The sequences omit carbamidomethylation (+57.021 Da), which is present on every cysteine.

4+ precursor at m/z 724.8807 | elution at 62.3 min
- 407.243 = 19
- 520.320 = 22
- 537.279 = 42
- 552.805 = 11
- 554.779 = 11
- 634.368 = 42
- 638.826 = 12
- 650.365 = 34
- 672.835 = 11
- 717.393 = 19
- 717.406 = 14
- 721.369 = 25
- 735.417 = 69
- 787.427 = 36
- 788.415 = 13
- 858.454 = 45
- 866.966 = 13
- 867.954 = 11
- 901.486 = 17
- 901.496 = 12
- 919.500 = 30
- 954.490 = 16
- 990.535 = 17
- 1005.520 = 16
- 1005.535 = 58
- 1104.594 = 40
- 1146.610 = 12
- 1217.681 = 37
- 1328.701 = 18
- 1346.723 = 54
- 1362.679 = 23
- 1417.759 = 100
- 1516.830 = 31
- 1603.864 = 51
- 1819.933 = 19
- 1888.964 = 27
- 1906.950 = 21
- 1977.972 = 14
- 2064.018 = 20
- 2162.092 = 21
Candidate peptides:
* GIHVINTPSASSESVAELVFAHLFSGAR | 99%
Modified residues: none
Molecular formula: C129H202N36O40
Matched intensity: 81%
Bond coverage: 19 of 27
Neutral mass: 2895.494 Da
Order not fixed by the main ion series: G1-V4, P8-S9, F24-R28
Fragment annotation:
- 407.243 = 19 b4+
- 520.320 = 22 b5+
- 537.279 = 42 y5+
- 552.805 = 11 y10++
- 554.779 = 11 ?
- 634.368 = 42 b6+
- 638.826 = 12 ?
- 650.365 = 34 y6+
- 672.835 = 11 ?
- 717.393 = 19 ?
- 717.406 = 14 b7-H2O+
- 721.369 = 25 y21+++
- 735.417 = 69 b7+
- 787.427 = 36 y7+
- 788.415 = 13 ?
- 858.454 = 45 y8+
- 866.966 = 13 y16++
- 867.954 = 11 ?
- 901.486 = 17 b9-H2O+
- 901.496 = 12 ?
- 919.500 = 30 b9+
- 954.490 = 16 ?
- 990.535 = 17 b10+
- 1005.520 = 16 y9+
- 1005.535 = 58 ?
- 1104.594 = 40 y10+
- 1146.610 = 12 ?
- 1217.681 = 37 y11+
- 1328.701 = 18 y12-H2O+
- 1346.723 = 54 y12+
- 1362.679 = 23 b14-H2O+
- 1417.759 = 100 y13+
- 1516.830 = 31 y14+
- 1603.864 = 51 y15+
- 1819.933 = 19 y17+
- 1888.964 = 27 y18-H2O+
- 1906.950 = 21 y18+
- 1977.972 = 14 ?
- 2064.018 = 20 ?
- 2162.092 = 21 y21+

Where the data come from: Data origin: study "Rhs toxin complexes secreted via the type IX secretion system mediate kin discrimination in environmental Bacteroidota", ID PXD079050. Taxon: Chryseobacterium nematophagum. The protein sample was treated with trypsin for digestion. Acquired on timsTOF HT.